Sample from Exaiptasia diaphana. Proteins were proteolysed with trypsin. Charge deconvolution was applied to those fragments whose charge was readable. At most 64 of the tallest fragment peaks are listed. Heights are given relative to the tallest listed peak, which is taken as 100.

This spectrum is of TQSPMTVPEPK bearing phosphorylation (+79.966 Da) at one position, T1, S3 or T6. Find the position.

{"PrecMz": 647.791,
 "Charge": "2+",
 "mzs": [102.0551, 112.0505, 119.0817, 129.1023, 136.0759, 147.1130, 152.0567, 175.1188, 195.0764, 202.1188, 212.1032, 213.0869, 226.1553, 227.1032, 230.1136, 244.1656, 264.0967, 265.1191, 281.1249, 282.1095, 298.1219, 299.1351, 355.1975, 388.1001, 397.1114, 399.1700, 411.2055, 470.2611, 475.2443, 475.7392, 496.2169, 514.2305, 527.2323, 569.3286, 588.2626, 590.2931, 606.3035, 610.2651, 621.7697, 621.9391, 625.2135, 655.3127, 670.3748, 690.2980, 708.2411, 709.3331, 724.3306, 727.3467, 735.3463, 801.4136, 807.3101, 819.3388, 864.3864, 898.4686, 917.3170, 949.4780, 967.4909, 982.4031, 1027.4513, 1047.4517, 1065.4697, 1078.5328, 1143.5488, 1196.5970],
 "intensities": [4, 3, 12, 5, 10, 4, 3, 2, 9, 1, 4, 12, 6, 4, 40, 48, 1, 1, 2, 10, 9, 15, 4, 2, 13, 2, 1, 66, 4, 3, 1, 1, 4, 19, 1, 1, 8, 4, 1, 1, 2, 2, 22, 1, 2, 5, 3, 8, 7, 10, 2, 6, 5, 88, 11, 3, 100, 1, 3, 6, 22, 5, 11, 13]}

site: S3 | peptide: TQS[Phospho]PMTVPEPK. The observation of b2 at 230.1136 and y9 at 1065.4697 is consistent with S3 and inconsistent with T1. Agreement with b3 at 397.1114, y6 at 670.3748 and y8 at 898.4686 is found for S3 but not for T6.

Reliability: secure
Matched peaks:
immonium E 102.0551
y1-18 129.1023
y1 147.1130
a2 202.1188
b2-18 212.1032
b2-17 213.0869
y2-18 226.1553
PE internal 227.1032
b2 230.1136
y2 244.1656
b3-98 299.1351
y3-18 355.1975
b3 397.1114
y4 470.2611
b5-98 527.2323
y5 569.3286
y10-18^2 588.2626
PMTVPE internal 655.3127
y6 670.3748
b6-18 708.2411
b7-98 727.3467
y7 801.4136
b7-18 807.3101
y8 898.4686
y9-98 967.4909
y9-18 1047.4517
y9 1065.4697